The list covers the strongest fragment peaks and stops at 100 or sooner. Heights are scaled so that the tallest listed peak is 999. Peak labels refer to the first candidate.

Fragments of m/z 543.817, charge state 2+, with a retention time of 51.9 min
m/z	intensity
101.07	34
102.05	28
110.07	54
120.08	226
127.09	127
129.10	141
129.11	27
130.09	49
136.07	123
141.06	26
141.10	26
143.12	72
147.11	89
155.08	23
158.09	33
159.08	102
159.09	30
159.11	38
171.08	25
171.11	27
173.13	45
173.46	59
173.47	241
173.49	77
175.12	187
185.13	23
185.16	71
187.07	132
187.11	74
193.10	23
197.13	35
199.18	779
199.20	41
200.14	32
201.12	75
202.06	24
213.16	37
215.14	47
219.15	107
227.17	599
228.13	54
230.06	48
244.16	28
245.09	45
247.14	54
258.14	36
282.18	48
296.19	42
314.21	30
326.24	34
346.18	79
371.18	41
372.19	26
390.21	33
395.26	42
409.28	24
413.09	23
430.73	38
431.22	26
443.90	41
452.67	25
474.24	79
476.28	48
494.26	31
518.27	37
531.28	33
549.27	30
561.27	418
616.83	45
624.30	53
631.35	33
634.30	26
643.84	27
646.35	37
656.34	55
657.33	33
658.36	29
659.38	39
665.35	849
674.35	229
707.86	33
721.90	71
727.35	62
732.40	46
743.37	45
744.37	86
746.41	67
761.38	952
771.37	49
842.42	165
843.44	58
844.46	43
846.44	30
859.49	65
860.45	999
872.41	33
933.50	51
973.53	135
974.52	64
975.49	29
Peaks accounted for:
y1 175.12
y3 346.18
y4 474.24
y5 561.27
y6 674.35
y7 761.38
y8 860.45
y8^2 430.73
y9 973.53
b2 227.17
b3 326.24
y1-NH3 158.09
y6-H2O 656.34
y6-NH3 657.33
y7-H2O 743.37
y7-H2O^2 372.19
b4-H2O 395.26
a2 199.18
VS-CO internal 159.11
SL-CO internal 173.13
LV-CO internal 185.16
VS internal 187.11
SL internal 201.12
LV internal 213.16
Imm-Q 101.07
Peptide matches:
* LLVSLSQGNR, probability 0.99
Mods: none
Formula: C46H83N15O15
Theoretical neutral mass: 1085.6193 Da
Matched intensity: 51%
Cleavages seen: 8 of 9
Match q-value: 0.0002
Measured neutral mass: 1085.619 Da
Stretches of unproven order: G8-N9

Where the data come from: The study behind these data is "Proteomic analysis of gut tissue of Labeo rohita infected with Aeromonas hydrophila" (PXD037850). Sample organism: Labeo rohita. Experimental condition: material: intestine tissue; treatment: vehicle (PBS injection); time: 48 hours post infection. Proteins were subjected to digestion with trypsin. For these measurements the instrument was Orbitrap Fusion and fragmentation was done by HCD.